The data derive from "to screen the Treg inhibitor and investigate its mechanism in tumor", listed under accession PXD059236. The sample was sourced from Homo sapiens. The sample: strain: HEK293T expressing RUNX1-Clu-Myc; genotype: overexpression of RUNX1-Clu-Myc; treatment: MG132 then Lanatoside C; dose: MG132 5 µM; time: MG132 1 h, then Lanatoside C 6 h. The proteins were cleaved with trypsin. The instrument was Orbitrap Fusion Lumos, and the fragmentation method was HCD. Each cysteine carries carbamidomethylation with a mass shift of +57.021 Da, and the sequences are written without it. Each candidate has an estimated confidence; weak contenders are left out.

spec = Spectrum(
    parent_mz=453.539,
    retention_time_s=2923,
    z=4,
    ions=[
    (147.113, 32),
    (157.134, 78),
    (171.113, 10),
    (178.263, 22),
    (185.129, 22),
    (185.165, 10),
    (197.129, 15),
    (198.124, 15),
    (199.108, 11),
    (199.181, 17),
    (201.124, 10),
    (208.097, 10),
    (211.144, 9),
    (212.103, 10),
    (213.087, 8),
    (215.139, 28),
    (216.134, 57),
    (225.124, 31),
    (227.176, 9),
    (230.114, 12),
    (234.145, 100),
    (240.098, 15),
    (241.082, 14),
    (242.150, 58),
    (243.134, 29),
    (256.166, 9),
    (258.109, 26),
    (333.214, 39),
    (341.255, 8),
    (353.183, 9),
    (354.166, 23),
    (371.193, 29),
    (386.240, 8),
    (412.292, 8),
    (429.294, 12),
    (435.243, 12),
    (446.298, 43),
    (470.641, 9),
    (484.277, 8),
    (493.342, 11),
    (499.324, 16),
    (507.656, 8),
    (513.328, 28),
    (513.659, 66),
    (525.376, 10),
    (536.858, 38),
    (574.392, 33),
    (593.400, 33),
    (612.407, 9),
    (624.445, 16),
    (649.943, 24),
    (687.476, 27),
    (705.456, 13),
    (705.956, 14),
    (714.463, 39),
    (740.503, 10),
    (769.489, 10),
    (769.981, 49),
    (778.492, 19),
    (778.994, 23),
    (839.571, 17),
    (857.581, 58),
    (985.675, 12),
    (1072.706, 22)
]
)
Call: AALQELLSKGLIKLVSK
Confidence: 0.99
Close rivals: none in contention
Molecular formula: C83H151N21O23; Calculated mass: 1810.1292 Da; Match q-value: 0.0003; Protein match: Small ribosomal subunit protein eS25 (RPS25, P62851); Residues whose order the peaks leave open: A1-L3, G10-L11
Peak identities: 234.15 -> y2; 157.13 -> AL-CO internal; 242.15 -> LQ internal; 857.58 -> y8; 216.13 -> y2-H2O; 769.98 -> y14-NH3^2; 446.30 -> y4; 333.21 -> y3; 714.46 -> y13^2; 536.86 -> y10^2; 574.39 -> y5; 593.40 -> y11^2; 147.11 -> y1; 225.12 -> EL-H2O internal; 371.19 -> LQE internal; 243.13 -> EL internal; 215.14 -> y4-NH3^2; 687.48 -> y6; 258.11 -> QE internal; 649.94 -> y12^2; 778.99 -> y14^2 iso1; 1072.71 -> y10; 185.13 -> AL internal; 778.49 -> y14^2; 839.57 -> y8-H2O; 199.18 -> LL-CO internal; 240.10 -> QE-H2O internal; 705.96 -> y13-NH3^2; 705.46 -> y13-H2O^2; 230.11 -> QE-CO internal; 985.68 -> y9; 429.29 -> y8^2; 493.34 -> y9^2; 769.49 -> y14-H2O^2; 201.12 -> LS internal; 171.11 -> GL internal; 256.17 -> b3; 353.18 -> LQE-H2O internal; 227.18 -> LL internal; 412.29 -> KGLI internal; 484.28 -> LQEL internal; 386.24 -> LSKG internal; 341.26 -> KLV internal